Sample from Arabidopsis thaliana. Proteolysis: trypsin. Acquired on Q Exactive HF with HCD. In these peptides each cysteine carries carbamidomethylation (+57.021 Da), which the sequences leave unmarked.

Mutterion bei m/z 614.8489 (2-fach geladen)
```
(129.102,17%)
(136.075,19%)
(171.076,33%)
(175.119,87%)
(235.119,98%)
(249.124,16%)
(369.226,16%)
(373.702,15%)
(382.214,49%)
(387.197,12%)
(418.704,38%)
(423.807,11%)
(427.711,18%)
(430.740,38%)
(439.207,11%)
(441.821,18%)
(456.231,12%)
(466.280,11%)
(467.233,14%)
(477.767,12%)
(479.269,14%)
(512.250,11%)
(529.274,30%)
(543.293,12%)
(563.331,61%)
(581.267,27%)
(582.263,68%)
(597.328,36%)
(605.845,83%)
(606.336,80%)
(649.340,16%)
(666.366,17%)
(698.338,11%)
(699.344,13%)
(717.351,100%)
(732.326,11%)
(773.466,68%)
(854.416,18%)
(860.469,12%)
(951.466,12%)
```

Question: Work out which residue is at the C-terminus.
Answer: R = arginine.

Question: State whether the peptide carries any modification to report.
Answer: No modifications to list.

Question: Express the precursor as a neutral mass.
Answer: 1227.683 Da; that is (m/z − 1.00728) times 2.

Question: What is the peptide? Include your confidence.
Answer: QGGGRPLPPPPR
Certainty: 99%

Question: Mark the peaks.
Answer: 175.119 [y1+], 605.845 [parent-H2O++], 606.336 [parent-NH3++], 773.466 [y7+], 563.331 [y5+], 382.214 [b8++], 430.740 [b9++], 666.366 [b7+], 369.226 [y3+], 649.340 [b7-NH3+], 373.702 [b8-NH3++], 479.269 [b10++], 860.469 [b9+], 456.231 [b5+], 439.207 [b5-NH3+], 466.280 [y4+]

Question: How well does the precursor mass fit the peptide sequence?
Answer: Since the calculated m/z is 614.8491, the error works out to -0.3 ppm.